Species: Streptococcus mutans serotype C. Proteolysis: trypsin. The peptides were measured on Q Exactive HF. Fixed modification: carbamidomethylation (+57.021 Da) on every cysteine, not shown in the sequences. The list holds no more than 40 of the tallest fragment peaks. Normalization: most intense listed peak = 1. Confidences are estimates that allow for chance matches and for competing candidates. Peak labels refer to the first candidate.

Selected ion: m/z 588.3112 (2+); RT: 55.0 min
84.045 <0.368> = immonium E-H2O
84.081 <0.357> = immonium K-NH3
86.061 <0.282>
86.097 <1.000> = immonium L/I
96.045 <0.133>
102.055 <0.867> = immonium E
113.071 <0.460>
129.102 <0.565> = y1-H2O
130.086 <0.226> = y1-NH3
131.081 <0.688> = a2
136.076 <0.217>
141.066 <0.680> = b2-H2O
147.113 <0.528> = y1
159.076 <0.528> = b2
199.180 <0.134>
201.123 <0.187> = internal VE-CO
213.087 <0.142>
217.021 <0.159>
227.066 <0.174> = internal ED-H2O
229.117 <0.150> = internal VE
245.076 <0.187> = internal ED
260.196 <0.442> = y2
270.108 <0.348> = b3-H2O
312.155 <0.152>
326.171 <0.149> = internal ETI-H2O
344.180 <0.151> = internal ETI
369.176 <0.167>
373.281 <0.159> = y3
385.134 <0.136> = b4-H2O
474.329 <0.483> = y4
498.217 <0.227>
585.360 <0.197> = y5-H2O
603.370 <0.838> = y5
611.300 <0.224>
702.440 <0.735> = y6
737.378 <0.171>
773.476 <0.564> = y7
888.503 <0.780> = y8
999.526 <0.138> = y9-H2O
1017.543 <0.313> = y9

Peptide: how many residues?
It contains 11 residues.

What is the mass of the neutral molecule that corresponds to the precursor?
Computed: 1174.608 Da. Method: (m/z − 1.00728) × 2.

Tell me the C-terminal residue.
Lysine, written K.

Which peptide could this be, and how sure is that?
GTEDAVETIIK
Estimated probability: 99%

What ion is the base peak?
The peak at m/z 86.097 is immonium L/I: the immonium ion of leucine or isoleucine.

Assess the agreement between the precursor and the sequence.
Using the theoretical m/z of 588.3113, one obtains an error of -0.2 ppm.

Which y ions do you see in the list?
y1, y2, y3, y4, y5, y6, y7, y8 and y9.